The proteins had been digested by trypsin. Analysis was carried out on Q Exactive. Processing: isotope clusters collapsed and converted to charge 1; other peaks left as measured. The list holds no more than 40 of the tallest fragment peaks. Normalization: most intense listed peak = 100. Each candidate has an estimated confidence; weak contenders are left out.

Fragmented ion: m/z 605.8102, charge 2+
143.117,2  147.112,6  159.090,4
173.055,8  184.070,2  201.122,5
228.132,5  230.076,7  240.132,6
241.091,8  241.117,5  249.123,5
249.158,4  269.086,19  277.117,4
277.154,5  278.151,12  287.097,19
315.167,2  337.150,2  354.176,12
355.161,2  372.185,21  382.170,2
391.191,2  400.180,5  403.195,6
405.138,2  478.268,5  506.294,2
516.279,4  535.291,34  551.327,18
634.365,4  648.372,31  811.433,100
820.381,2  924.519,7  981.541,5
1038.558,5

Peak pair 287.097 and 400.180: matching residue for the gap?
Taking the difference yields 113.083, in agreement with leucine or isoleucine (L/I), residue mass 113.084.

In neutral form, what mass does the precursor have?
Neutral mass: 1209.606 Da; formula: (m/z − 1.00728) × 2.

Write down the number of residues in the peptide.
It has 12 residues.

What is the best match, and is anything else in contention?
GDGGIYIGSIMK
Confidence in the match: confident

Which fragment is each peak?
y1 (147.112), b2 (173.055), int(SI) (201.122), int(GGI) (228.132), b3 (230.076), int(IY-CO) (249.158), b4-H2O (269.086), int(IY) (277.154), y2 (278.151), b4 (287.097), a5 (372.185), b5-H2O (382.170), b5 (400.180), y4 (478.268), y5 (535.291), y6 (648.372), y7 (811.433), b9 (820.381), y8 (924.519), y9 (981.541), y10 (1038.558)

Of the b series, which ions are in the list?
b2, b3, b4, b5 and b9.

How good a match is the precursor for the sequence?
Calc. m/z 605.8105, error -0.4 ppm.